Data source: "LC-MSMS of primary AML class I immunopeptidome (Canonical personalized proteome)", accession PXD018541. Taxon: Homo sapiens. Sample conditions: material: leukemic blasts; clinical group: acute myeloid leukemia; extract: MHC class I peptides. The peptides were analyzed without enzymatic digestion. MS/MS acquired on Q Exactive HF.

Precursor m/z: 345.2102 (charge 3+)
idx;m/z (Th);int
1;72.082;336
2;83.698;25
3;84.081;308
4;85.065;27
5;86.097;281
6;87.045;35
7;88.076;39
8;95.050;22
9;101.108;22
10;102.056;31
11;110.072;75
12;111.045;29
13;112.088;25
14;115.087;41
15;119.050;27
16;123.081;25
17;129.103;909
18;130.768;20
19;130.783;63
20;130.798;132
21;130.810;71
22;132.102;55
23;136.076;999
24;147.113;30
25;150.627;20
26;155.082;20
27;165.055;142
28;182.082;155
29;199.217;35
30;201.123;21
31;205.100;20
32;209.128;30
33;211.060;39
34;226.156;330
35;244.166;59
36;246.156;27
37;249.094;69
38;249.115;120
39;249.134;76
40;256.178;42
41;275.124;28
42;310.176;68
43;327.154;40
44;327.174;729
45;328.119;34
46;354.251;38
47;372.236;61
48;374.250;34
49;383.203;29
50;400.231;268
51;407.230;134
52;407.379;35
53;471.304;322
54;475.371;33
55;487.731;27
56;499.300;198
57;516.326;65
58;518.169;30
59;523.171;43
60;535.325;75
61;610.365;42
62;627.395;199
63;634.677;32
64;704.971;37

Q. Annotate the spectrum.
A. 182.082 y1; 310.176 y2; 407.230 y3; 535.325 y4; 256.178 b2; 400.231 b4; 499.300 b5; 627.395 b6; 383.203 b4-NH3; 610.365 b6-NH3; 372.236 a4; 471.304 a5; 354.251 int(KPK); 72.082 immonium V; 84.081 immonium K-NH3; 101.108 immonium K; 112.088 immonium R-NH3; 136.076 immonium Y

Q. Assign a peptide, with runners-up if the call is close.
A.
1) RVSGVKPKY - confident

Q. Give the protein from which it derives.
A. Tyrosyl-DNA phosphodiesterase 1 (TDP1, Q9NUW8), residues 170 to 178.

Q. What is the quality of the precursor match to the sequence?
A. The calculated value is m/z 345.2099, and the resulting error is +0.7 ppm.